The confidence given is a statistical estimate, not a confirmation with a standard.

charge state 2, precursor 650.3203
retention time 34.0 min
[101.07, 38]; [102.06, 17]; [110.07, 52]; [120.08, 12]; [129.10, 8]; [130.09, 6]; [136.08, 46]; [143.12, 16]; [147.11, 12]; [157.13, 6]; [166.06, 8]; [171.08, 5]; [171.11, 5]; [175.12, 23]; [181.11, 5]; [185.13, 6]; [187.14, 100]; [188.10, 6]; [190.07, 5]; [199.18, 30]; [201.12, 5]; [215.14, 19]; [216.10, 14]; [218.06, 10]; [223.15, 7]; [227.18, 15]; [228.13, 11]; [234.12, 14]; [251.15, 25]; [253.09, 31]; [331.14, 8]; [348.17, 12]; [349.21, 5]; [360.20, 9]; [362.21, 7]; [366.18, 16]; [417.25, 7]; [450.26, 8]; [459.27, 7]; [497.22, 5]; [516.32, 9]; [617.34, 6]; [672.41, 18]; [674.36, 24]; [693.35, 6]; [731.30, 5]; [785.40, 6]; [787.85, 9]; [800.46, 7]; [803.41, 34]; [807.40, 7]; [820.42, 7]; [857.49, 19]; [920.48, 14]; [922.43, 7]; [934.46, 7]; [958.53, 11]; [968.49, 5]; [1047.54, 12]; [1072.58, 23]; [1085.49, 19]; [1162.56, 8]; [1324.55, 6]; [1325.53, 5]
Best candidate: TIYDNGWTTTK (90%)
Mods: none
Error: +9.0 ppm
Intensity explained: 26%
Cleavages seen: 7 of 10
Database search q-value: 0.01
Residues the ladder does not order: T1-I2, G6-W7
Peak identities: y1-18 = 129.10; y1-17 = 130.09; immonium Y = 136.08; y1 = 147.11; a2 = 187.14; b2 = 215.14; y3 = 349.21; y4 = 450.26; y6 = 693.35; y7 = 807.40; y8 = 922.43; y9 = 1085.49

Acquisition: The peptides come from proteins digested with trypsin. Fragmentation mode: HCD.